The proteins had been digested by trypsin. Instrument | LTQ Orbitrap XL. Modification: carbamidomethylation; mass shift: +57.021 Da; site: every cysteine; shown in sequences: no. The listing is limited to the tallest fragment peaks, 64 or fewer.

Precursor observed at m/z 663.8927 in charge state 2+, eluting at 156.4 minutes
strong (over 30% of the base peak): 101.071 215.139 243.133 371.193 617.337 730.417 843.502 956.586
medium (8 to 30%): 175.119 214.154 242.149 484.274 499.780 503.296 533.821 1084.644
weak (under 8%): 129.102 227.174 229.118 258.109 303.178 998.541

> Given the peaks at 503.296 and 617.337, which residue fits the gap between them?
The distance between the peaks is 114.041, which fits the residue mass of asparagine (N), 114.043.

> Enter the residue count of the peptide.
11 residues.

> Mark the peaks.
175.119 (y1+); 303.178 (y2+); 503.296 (y4+); 617.337 (y5+); 730.417 (y6+); 843.502 (y7+); 956.586 (y8+); 1084.644 (y9+); 243.133 (b2+); 371.193 (b3+); 484.274 (b4+); 533.821 (y9-H2O++); 215.139 (a2+); 214.154 (int. QI-CO); 227.174 (int. IL); 242.149 (int. QI); 258.109 (int. EQ); 101.071 (imm. Q)

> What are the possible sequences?
LEQILLNSLQR, probability 0.99

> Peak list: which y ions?
y1, y2, y4, y5, y6, y7, y8 and y9.

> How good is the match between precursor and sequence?
theoretical_mz=663.8906; error=+3.1 ppm.

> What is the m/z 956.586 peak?
The annotation at m/z 956.586 is y8+, which stands for the last 8 residues (ILLNSLQR), charge 1+.